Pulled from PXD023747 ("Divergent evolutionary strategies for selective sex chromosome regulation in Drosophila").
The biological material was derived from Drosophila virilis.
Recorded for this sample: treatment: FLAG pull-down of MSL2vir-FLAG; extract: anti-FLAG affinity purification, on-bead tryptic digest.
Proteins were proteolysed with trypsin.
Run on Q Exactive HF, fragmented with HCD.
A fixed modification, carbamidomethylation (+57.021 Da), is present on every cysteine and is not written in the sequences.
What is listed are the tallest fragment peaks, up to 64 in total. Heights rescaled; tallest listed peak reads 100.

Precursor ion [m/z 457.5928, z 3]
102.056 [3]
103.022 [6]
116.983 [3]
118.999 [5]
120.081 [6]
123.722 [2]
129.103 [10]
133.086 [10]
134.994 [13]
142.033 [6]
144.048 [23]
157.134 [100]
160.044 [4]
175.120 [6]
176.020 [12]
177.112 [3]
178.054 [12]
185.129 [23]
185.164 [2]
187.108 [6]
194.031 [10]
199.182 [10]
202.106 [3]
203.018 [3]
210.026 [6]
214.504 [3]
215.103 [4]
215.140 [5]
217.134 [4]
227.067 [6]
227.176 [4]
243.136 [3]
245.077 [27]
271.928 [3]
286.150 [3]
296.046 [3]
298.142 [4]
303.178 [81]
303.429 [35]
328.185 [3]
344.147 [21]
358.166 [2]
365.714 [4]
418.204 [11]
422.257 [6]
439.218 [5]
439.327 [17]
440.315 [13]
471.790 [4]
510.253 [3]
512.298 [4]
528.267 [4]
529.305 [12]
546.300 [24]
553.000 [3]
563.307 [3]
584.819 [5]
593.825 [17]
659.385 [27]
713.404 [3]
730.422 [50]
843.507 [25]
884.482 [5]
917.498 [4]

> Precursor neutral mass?
Evaluating 3 × (m/z − 1.00728) gives 1369.757 Da.

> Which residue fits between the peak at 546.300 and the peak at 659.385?
The two peaks differ by 113.085; this matches leucine or isoleucine (L/I), residue mass 113.084.

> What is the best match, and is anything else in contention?
ALEDVLALKDQR
Probability: 0.99

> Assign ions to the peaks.
157.13	a2
303.18	y2
730.42	y6
245.08	internal ED
659.39	y5
843.51	y7
546.30	y4
185.13	b2
344.15	internal EDV
593.83	y10(2+)
529.31	y9(2+)
418.20	y3
175.12	y1
187.11	internal DV-CO
227.07	internal ED-H2O
422.26	y7(2+)
584.82	y10-H2O(2+)
215.14	internal LE-CO
215.10	internal DV
471.79	y8(2+)
365.71	y6(2+)
528.27	b5
102.06	imm. E
510.25	b5-H2O
243.14	internal LE
286.15	y2-NH3
328.19	internal DVL

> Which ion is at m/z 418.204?
The peak at m/z 418.204 comes from y3, that is, the last 3 residues (DQR), charge 1+.

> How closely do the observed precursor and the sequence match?
Error 0.0 ppm vs. calculated m/z 457.5928.